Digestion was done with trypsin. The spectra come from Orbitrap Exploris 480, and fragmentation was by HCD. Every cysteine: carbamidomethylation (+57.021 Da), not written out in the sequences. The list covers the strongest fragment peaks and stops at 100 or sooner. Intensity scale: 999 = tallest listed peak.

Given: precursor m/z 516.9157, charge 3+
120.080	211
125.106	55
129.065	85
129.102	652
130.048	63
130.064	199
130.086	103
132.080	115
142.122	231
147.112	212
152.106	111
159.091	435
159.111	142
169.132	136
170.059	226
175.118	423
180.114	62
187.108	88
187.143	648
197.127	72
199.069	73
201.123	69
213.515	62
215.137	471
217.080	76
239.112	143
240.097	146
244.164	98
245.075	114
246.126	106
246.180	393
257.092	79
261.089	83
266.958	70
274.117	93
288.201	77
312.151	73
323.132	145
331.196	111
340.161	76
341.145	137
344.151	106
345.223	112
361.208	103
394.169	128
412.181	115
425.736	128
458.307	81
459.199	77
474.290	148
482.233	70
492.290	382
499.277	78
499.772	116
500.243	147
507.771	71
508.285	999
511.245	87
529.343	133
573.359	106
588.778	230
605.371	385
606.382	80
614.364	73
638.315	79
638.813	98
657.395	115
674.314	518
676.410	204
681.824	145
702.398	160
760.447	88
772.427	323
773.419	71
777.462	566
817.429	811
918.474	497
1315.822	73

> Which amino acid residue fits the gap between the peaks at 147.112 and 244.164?
The spacing comes out at 97.052. That corresponds to proline (P), residue mass 97.053.

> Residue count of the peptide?
Residues: 14.

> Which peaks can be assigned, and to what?
147.112 y1 +K; 244.164 y2 +P; 331.196 y3 +S; 674.314 y6 +PMD; 588.778 y11++; 638.315 y12++ +V; 681.824 y13++ +S; 274.117 b2 +WS; 129.102 y1-H2O; 130.086 y1-NH3; 246.126 a2; 511.245 prec-NH3+++; 159.091 Imm-W; 638.813 y12++ 13C

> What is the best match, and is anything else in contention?
WSVSDATKPMDSPK 99%

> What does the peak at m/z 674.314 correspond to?
The peak at m/z 674.314 comes from y6, that is, the last 6 residues (PMDSPK), charge 1+.

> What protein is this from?
UNC-34 (unc-34, G5EG53), residues 366 to 379.

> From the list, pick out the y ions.
y1, y2, y3, y6, y11, y12 and y13.

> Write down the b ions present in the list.
b2.